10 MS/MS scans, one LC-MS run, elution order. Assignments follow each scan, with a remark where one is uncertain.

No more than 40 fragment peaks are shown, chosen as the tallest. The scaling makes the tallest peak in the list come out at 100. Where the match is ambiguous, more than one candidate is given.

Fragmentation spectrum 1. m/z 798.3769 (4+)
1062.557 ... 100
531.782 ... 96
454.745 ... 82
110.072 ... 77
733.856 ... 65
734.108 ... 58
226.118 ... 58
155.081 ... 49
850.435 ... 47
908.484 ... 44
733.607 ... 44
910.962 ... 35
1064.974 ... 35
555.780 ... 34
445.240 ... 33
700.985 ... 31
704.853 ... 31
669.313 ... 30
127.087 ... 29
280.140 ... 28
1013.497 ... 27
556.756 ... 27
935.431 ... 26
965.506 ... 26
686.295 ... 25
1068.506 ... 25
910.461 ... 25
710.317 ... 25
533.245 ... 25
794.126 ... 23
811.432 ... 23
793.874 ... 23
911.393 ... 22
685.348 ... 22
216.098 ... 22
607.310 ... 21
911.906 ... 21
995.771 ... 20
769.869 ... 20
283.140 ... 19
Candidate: DGSPGGKGDRGENGSPGAPGAP[Oxidation]GHPGPP[Oxidation]GPVGPSGK (prob. 35%) / something unlisted (prob. 65%)
Peak labels: 110.072 immonium H, 127.087 internal PG-CO, 155.081 internal PG, 226.118 internal PGA, 283.140 internal GAPG, 445.240 y5, 454.745 y10 2+, 531.782 y12 2+, 533.245 internal PGAP[Oxidation]GH, 607.310 y21 3+, 685.348 y15 2+, 686.295 b15 2+, 710.317 b24 3+, 733.607 y33 4+, 733.856 y33 4+ isotope, 734.108 y33 4+ 2nd isotope, 793.874 parent-H2O 4+, 794.126 parent-NH3 4+, 811.432 y9, 908.484 y10, 910.461 y21 2+, 910.962 y21 2+ isotope, 965.506 y11, 1062.557 y12, 1064.974 b24 2+

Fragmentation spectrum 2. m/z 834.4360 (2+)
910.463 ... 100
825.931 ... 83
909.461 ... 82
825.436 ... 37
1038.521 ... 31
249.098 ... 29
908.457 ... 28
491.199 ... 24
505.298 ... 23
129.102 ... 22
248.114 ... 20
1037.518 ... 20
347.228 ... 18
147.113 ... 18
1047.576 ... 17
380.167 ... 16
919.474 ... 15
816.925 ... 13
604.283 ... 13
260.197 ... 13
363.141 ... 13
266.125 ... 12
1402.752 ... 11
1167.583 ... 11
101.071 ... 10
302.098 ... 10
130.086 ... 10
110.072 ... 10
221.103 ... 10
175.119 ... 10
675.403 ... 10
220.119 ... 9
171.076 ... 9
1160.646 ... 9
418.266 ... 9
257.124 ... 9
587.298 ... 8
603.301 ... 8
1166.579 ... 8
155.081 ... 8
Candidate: QHNQLKEDAVSASLK (prob. 99%)
Peak labels: 101.071 a1, 110.072 immonium H, 129.102 y1-H2O, 130.086 y1-NH3, 147.113 y1, 248.114 b2-H2O, 249.098 b2-NH3, 260.197 y2, 266.125 b2, 347.228 y3, 363.141 b3-NH3, 380.167 b3, 418.266 y4, 491.199 b4-NH3, 505.298 y5, 603.301 b5-H2O, 604.283 b5-NH3, 675.403 y7, 825.436 parent-H2O 2+, 825.931 parent-NH3 2+, 919.474 y9, 1047.576 y10, 1160.646 y11, 1402.752 y13

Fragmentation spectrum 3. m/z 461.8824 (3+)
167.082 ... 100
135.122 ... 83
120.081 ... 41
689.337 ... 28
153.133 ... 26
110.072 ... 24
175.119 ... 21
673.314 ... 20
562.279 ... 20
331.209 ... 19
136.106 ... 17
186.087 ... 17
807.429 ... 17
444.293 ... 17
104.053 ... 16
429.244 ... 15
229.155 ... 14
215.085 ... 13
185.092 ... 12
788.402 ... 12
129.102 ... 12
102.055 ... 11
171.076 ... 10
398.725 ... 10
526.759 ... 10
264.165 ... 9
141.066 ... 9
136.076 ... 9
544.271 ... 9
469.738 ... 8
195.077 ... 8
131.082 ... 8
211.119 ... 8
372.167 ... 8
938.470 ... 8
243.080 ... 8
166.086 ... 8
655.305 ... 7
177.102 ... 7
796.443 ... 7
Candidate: EMANMK[Label:13C(6)]EDFEK[Label:13C(6)] (prob. 99%)
Peak labels: 102.055 a1, 104.053 immonium M, 120.081 immonium F, 135.122 y1-H2O, 136.106 y1-NH3, 153.133 y1, 243.080 b2-H2O, 264.165 y2-H2O, 429.244 y3, 469.738 y7 2+, 526.759 y8 2+, 544.271 y4, 562.279 y9 2+, 655.305 y5-H2O, 673.314 y5, 807.429 y6, 938.470 y7

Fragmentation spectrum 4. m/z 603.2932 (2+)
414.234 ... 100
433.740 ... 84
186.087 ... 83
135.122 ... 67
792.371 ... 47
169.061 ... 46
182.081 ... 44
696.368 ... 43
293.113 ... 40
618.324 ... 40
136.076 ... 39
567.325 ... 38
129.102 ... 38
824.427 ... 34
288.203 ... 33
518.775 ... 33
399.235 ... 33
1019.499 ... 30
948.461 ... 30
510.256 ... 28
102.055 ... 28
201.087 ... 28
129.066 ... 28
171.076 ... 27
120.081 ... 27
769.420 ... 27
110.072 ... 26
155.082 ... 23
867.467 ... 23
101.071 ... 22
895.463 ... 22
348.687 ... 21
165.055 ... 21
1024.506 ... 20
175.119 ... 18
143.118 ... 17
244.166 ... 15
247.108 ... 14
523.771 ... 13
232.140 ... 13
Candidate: RELPAEQAEY (prob. 99%)
Peak labels: 101.071 immonium Q, 102.055 immonium E, 136.076 immonium Y, 182.081 y1, 293.113 y2-H2O, 348.687 b6 2+, 399.235 b3, 567.325 b5, 696.368 b6, 824.427 b7, 867.467 a8, 895.463 b8, 1024.506 b9

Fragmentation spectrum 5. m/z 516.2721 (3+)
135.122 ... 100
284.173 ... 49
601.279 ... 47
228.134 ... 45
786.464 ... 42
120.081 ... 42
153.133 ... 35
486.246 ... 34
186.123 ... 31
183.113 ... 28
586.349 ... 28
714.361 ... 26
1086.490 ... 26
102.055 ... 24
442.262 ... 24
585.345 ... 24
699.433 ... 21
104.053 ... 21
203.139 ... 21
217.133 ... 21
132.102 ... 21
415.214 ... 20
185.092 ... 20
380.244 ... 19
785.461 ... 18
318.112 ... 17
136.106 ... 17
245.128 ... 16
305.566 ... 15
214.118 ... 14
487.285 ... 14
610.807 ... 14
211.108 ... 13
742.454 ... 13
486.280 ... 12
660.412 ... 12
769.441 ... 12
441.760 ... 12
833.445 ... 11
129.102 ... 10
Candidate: LNVK[Label:13C(6)]NEELDAMMK[Label:13C(6)] (prob. 99%)
Peak labels: 102.055 immonium E, 104.053 immonium M, 135.122 y1-H2O, 136.106 y1-NH3, 153.133 y1, 211.108 b2-NH3, 228.134 b2, 284.173 y2, 318.112 internal DAM, 415.214 y3, 486.246 y4, 601.279 y5, 610.807 y10 2+, 714.361 y6, 833.445 b7, 1086.490 y9

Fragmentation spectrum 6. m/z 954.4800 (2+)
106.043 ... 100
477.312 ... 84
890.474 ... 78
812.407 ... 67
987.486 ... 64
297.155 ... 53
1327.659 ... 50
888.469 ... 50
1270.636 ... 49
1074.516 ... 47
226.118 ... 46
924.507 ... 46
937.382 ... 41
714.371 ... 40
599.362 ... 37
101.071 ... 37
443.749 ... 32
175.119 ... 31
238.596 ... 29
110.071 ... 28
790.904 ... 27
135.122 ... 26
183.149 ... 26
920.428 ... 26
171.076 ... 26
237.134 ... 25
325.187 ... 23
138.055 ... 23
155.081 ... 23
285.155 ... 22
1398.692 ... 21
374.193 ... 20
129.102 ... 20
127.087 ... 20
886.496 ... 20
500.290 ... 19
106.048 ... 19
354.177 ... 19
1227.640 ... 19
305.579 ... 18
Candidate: VGQPGAAGPVSPMC[Carbamidomethyl]PGR[Deamidated]IR (prob. 40%) / something unlisted (prob. 60%)
Peak labels: 101.071 immonium Q, 129.102 a2, 175.119 y1, 226.118 internal PGA, 285.155 b3, 297.155 internal PGAA, 325.187 internal AGPV, 354.177 internal QPGA, 599.362 y5, 812.407 y16 2+, 987.486 y8, 1074.516 y9, 1270.636 y11, 1327.659 y12, 1398.692 y13

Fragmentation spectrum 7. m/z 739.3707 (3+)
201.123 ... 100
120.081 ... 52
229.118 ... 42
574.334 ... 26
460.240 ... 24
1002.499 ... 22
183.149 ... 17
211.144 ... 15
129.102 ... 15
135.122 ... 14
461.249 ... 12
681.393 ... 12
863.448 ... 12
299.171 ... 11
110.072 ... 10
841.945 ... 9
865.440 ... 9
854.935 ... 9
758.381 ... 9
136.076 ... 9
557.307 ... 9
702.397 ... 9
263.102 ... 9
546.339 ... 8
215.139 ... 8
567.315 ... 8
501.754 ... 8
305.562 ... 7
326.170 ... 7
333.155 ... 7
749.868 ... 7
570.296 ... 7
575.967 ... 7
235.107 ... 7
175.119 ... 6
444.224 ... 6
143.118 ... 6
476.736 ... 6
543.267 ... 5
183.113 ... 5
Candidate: DLFDPIIQDR[Deamidated]HGGYKPTDK (prob. 90%)
Peak labels: 110.072 immonium H, 120.081 immonium F, 129.102 y1-H2O, 136.076 immonium Y, 183.149 internal PI-CO, 201.123 a2, 211.144 internal PI, 229.118 b2, 235.107 internal FD-CO, 263.102 internal FD, 326.170 internal DPI, 460.240 y4, 501.754 y9 2+, 567.315 internal PIIQD, 749.868 y13-NH3 2+, 758.381 y13 2+, 854.935 y15-NH3 2+, 863.448 y15 2+, 865.440 y8, 1002.499 y9

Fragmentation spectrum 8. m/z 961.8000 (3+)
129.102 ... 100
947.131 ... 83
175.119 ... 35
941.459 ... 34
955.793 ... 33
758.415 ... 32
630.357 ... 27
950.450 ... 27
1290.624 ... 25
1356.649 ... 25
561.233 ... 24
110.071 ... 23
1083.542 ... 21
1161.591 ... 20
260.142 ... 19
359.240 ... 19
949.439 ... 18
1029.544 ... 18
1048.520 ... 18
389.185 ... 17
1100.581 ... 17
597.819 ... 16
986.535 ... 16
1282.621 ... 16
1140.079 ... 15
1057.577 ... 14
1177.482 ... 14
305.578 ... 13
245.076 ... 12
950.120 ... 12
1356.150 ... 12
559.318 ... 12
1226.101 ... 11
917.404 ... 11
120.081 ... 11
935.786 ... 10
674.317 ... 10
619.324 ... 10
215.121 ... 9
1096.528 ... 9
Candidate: KMEGDLNEMEIQLNHAN[Deamidated]RQAAEAIR picked at isotope +1 (prob. 75%) / KMEGDLNEMEIQLNHANRQ[Deamidated]AAEAIR picked at isotope +1 (prob. 15%)
Peak labels (best match): 110.071 immonium H, 175.119 y1, 260.142 b2, 359.240 y3, 389.185 b3, 559.318 y5, 561.233 b5, 619.324 y11 2+, 630.357 y6, 674.317 b6, 758.415 y7, 917.404 b8, 955.793 parent-NH3 3+, 1029.544 y9, 1096.528 y19-NH3 2+, 1100.581 y10, 1161.591 y20 2+, 1177.482 b10

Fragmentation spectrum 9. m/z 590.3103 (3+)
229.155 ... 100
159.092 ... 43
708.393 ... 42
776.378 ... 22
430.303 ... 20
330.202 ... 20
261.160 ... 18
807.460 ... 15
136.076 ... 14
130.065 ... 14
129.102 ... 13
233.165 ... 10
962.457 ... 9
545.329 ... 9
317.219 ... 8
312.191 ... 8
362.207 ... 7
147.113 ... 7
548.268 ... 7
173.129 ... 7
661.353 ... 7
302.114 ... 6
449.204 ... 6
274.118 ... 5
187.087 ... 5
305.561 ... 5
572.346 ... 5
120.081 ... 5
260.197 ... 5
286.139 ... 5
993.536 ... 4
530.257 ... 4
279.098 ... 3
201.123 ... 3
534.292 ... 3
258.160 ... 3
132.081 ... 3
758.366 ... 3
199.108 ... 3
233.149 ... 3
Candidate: KTSGSSLDWVYDLGIK (prob. 99%)
Peak labels: 129.102 y1-H2O, 136.076 immonium Y, 147.113 y1, 173.129 internal SL-CO, 201.123 internal SL, 260.197 y2, 274.118 internal DW-CO, 279.098 internal YD, 286.139 internal DLG, 302.114 internal DW, 317.219 y3, 430.303 y4, 449.204 internal YDLG, 530.257 b6-H2O, 545.329 y5, 548.268 b6, 661.353 b7, 708.393 y6, 758.366 b8-H2O, 776.378 b8, 807.460 y7, 962.457 b9, 993.536 y8

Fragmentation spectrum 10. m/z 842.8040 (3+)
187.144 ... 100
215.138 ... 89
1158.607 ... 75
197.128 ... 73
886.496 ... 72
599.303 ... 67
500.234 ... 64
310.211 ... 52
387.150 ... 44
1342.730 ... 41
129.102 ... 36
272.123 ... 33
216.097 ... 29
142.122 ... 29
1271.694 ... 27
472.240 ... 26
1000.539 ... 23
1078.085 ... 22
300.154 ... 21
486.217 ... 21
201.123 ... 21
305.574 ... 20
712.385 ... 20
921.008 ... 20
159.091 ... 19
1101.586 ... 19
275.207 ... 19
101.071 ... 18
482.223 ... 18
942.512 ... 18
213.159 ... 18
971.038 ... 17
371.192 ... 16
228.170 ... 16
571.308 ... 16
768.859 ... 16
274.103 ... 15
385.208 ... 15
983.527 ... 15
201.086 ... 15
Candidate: ITLSQ[Deamidated]VGDVLRALGTNPTNAEVKK picked at isotope +1 (prob. 70%) / ITLSQVGDVLRALGTNPTNAEVKK picked at isotope +2 (prob. 20%)
Peak labels (best match): 129.102 y1-H2O, 187.144 a2, 197.128 b2-H2O, 201.086 internal AE, 201.123 internal LS, 213.159 internal VL, 215.138 b2, 216.097 internal TN, 228.170 internal VK, 272.123 internal VGD, 275.207 y2, 300.154 internal AEV, 310.211 b3-H2O, 371.192 internal VGDV, 385.208 internal GDVL, 886.496 y8, 1000.539 y9, 1101.586 y10, 1158.607 y11, 1271.694 y12, 1342.730 y13

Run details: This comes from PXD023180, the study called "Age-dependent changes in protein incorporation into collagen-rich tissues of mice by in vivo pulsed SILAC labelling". Material from Mus musculus was analysed. Digest: trypsin. Fragmentation: HCD.